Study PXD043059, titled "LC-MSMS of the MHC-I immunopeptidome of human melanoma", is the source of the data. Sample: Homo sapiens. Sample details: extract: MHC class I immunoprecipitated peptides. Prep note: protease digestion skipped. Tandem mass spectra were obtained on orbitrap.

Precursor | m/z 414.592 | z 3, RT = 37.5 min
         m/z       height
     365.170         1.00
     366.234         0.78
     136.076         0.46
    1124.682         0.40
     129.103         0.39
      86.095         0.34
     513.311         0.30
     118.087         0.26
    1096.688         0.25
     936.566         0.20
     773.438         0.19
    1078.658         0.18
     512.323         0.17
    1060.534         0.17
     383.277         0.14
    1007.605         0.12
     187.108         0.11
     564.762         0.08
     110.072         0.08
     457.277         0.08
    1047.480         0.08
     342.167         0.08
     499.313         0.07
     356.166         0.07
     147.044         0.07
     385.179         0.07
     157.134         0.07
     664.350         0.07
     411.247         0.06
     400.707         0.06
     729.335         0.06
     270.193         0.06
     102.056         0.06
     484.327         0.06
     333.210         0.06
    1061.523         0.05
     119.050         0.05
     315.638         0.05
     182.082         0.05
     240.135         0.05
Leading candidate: RLLEKGKEAVV
Conf.: 99%
Calculated monoisotopic mass: 1240.7503 Da
Bond coverage: 5 of 10
Protein match: Probable ATP-dependent RNA helicase DDX27 (DDX27, Q96GQ7)
Protein positions: 604-614
Taxon: Homo sapiens
Precursor neutral mass: 1240.754 Da
Assigned peaks: 1124.682: b10 | 86.095: imm L/I | 513.311: b9^2+ | 118.087: y1 | 1096.688: a10 | 936.566: b8-H2O | 512.323: b4 | 383.277: b3 | 1007.605: b9-H2O | 270.193: b2 | 102.056: imm E | 484.327: a4